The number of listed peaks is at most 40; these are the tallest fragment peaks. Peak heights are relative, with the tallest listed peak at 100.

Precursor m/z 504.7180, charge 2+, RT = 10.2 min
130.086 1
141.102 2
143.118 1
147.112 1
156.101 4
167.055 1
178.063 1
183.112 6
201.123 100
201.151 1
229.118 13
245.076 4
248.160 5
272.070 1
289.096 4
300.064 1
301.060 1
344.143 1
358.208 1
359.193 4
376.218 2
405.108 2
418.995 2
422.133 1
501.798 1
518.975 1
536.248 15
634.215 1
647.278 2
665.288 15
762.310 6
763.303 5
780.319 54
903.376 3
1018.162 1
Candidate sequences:
- DLDEC(cam)QTK [0.99]
PTMs: carbamidomethylation on C5 | Molecular formula: C39H65N11O18S | Calculated monoisotopic mass: 1007.4230 Da | Precursor mass error: -1.5 ppm | Intensity explained: 86% | Bond coverage: 6 of 7 | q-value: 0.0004 | Order not fixed by the main ion series: D1-L2
Assigned peaks: y1-NH3 (130.086); y1 (147.112); a2 (201.123); b2 (229.118); internal DE (245.076); y2 (248.160); internal C(cam)Q (289.096); b3 (344.143); y3-H2O (358.208); y3-NH3 (359.193); y3 (376.218); internal DEC(cam) (405.108); y4 (536.248); y5-H2O (647.278); y5 (665.288); y6-H2O (762.310); y6 (780.319)

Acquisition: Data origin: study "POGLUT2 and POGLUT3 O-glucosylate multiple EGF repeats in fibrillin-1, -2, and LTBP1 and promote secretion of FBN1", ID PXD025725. In terms of species, the sample is from Homo sapiens. Enzymatic digestion was performed using trypsin. Instrument = Q Exactive; fragmentation = HCD.